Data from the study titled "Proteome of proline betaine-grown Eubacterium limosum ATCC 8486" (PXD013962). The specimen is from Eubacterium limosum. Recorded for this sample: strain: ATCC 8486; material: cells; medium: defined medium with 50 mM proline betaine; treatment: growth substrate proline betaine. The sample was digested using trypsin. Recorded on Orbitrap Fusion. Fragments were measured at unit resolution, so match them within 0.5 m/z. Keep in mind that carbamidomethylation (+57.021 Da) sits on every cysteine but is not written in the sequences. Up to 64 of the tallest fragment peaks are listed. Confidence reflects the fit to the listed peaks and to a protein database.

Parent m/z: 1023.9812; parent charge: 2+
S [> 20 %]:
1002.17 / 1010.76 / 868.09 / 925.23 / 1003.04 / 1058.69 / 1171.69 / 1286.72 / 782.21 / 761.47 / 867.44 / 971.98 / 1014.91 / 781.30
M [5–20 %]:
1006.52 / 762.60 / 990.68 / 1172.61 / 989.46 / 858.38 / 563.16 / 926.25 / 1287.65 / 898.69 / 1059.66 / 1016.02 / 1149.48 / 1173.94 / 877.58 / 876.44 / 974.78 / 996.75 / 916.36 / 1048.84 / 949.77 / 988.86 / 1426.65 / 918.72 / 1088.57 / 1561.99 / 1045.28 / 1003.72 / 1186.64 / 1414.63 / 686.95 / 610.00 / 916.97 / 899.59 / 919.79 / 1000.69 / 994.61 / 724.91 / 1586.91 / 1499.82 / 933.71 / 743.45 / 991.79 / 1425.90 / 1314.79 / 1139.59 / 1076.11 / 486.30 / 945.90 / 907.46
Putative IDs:
1) TPDGDFKDICHPITSSTR [high]
Modifications: only the fixed ones; Intensity explained: 34%; Bond coverage: 7 of 17; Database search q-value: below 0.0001; Protein match: Putative septation protein SpoVG (spoVG, A0AAC9QTK1); Location: 52-69; Species: Eubacterium limosum; Measured neutral mass: 2045.948 Da
Marked peaks: 898.69 = y8; 1058.69 = y9; 1171.69 = y10; 1414.63 = y12; 1561.99 = y13; 867.44 = y15^2+; 925.23 = y16^2+; 486.30 = b5; 876.44 = b8; 989.46 = b9; 1149.48 = b10; 858.38 = b8-H2O; 761.47 = b7 or y7; 1286.72 = y11 or b11; 1014.91 = precursor-H2O^2+; 899.59 = y8 isotope; 1059.66 = y9 isotope; 1172.61 = y10 isotope